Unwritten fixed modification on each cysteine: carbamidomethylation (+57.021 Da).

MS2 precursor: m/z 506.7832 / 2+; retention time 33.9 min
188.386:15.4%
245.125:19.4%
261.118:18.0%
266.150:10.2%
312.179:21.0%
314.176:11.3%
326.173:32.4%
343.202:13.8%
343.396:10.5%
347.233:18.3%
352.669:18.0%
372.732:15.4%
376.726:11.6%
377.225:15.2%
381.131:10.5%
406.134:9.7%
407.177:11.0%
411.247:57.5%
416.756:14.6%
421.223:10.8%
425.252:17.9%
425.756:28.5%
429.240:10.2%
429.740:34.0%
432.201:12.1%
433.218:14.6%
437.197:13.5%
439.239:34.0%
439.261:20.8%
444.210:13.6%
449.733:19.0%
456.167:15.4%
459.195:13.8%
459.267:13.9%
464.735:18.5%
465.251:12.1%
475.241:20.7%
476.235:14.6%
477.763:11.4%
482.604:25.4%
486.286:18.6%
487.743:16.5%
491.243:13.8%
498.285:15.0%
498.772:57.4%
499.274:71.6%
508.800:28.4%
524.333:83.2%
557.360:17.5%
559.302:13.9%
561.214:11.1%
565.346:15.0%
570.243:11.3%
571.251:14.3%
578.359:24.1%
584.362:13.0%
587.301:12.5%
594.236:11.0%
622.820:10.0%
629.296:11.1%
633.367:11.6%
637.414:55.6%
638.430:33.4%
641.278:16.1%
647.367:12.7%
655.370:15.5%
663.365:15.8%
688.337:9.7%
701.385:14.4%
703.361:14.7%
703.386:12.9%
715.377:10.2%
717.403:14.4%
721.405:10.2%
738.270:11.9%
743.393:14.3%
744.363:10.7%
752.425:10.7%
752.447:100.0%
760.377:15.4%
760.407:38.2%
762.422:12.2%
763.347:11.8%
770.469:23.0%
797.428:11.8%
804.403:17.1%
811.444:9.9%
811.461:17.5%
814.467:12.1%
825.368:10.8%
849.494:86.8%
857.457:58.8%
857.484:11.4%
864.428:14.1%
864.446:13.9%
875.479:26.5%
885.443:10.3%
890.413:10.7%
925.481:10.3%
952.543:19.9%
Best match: YPDILVHR [98%]
PTMs: none
Explained intensity: 24%
Bond coverage: 6 of 7
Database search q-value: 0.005
Stretches of unproven order: H7-R8
Annotation: 312.179 = y2 | 326.173 = internal PDI | 376.726 = y6 2+ | 411.247 = y3 | 425.252 = y7 2+ | 524.333 = y4 | 637.414 = y5 | 701.385 = b6 | 752.447 = y6 | 849.494 = y7

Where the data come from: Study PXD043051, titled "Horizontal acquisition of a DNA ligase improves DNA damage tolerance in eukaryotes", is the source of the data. This one is from Adineta vaga. Experimental condition: material: whole animal soluble protein extract. Digestion: trypsin. The mass spectrometer used for acquisition was timsTOF Pro.